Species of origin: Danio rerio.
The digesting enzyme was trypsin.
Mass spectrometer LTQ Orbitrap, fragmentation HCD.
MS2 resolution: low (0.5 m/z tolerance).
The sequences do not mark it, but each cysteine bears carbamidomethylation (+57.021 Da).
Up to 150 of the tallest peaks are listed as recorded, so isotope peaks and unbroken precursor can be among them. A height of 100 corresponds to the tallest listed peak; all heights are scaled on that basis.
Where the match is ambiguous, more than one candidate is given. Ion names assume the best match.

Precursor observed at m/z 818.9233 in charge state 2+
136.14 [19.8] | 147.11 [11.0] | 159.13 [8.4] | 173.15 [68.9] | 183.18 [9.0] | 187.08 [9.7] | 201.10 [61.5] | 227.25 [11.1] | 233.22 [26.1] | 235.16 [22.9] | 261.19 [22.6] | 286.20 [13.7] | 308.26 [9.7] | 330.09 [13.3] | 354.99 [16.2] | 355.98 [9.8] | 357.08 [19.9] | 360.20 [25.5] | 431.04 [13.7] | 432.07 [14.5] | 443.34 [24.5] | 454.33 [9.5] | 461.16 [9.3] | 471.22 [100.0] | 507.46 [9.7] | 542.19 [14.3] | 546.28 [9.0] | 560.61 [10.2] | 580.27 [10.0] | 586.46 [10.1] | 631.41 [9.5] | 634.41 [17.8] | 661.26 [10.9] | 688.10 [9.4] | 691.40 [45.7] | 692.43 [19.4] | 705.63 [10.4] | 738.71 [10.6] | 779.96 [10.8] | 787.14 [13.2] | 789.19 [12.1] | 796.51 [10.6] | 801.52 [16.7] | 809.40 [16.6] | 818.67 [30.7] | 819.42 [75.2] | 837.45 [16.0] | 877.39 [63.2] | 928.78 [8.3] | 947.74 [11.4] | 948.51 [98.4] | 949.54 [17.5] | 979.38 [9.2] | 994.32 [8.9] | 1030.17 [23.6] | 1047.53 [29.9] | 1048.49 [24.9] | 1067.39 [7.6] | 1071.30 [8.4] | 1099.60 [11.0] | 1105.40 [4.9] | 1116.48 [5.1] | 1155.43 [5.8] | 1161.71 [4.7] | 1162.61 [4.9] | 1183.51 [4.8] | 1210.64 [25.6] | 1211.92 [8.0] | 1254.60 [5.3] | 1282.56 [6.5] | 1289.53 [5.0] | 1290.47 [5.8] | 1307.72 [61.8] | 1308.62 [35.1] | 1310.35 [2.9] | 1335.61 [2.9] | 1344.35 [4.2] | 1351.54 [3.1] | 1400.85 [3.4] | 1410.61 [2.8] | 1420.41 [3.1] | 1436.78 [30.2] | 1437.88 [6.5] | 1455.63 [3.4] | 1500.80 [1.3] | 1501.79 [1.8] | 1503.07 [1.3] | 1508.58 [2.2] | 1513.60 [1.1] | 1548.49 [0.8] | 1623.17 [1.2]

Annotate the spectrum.
471.22 y4, 948.51 y8, 173.15 a2, 877.39 y7, 1307.72 y11, 201.10 b2, 691.40 y6, 1308.62 y11 13C, 1436.78 y12, 1047.53 y9, 1210.64 y10, 1048.49 y9 13C, 136.14 imm. Y, 692.43 y6 13C, 634.41 y5, 949.54 y8 13C, 330.09 b3, 147.11 y1, 454.33 y4-NH3, 183.18 b2-H2O, 159.13 imm. W, 1437.88 y12 13C

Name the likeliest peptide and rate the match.
TVEPYVAWGYPNLK [0.99]

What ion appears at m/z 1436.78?
The ion y12 accounts for m/z 1436.78: the last 12 residues (EPYVAWGYPNLK), charge 1+.